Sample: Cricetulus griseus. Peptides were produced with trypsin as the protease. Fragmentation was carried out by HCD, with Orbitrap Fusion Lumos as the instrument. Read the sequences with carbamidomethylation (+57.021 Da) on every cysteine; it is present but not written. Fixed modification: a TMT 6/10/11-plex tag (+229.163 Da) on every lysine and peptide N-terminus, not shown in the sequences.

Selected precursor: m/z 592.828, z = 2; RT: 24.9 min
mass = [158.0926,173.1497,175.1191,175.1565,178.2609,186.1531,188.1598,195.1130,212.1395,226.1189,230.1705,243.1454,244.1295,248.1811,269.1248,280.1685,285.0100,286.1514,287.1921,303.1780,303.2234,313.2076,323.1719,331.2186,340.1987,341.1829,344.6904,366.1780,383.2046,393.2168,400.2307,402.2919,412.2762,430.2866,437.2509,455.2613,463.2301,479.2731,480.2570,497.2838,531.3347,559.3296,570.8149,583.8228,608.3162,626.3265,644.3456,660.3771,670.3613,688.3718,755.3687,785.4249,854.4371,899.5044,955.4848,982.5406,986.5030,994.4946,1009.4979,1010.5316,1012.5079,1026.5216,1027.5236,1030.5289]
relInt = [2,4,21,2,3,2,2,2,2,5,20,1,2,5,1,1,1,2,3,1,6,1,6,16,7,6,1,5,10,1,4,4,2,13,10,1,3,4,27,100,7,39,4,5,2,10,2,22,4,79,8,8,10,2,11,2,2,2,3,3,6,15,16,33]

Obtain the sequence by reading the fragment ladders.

Since the precursor at m/z 592.828 has charge 2+, its neutral mass is 1183.641 Da.

For the y series, read from the C-terminus and start from water plus a proton (19.018):
y1 175.1191: +156.1013 = R
y2 303.1780: +128.0589 = Q
y3 400.2307: +97.0527 = P
y4 497.2838: +97.0531 = P
y5 626.3265: +129.0427 = E
y6 755.3687: +129.0422 = E
y7 854.4371: +99.0684 = V
How far from the last y ion to MH+? 330.21 = T with the terminal +229.16

From the N-terminus, the b series, with one proton (1.007) as its origin:
b1 331.2186: +330.2113 = T with the terminal +229.16
b2 430.2866: +99.0680 = V
b3 559.3296: +129.0430 = E
b4 688.3718: +129.0422 = E
b5 785.4249: +97.0531 = P
b7 1010.5316: +225.1067 = perhaps P + Q (order unknown)
The last b ion falls 156.11 short of MH+ minus water, which corresponds to R

Calculated mass 1183.640 Da; matched peptide TVEEPPQR.

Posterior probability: 0.99
Identified fragments: 497.2838 (y4), 688.3718 (b4), 559.3296 (b3), 480.2570 (y4-NH3), 660.3771 (a4), 175.1191 (y1), 230.1705 (cleaved tag), 331.2186 (b1), 430.2866 (b2), 854.4371 (y7), 383.2046 (y3-NH3), 626.3265 (y5), 785.4249 (b5), 755.3687 (y6), 531.3347 (a3), 303.2234 (a1), 323.1719 (internal PPQ), 226.1189 (internal PQ), 583.8228 (precursor-H2O 2+), 670.3613 (b4-H2O), 402.2919 (a2), 400.2307 (y3), 479.2731 (y4-H2O), 1010.5316 (b7), 158.0926 (y1-NH3), 286.1514 (y2-NH3), 608.3162 (y5-H2O), 982.5406 (a7), 195.1130 (internal PP), 412.2762 (b2-H2O), 303.1780 (y2)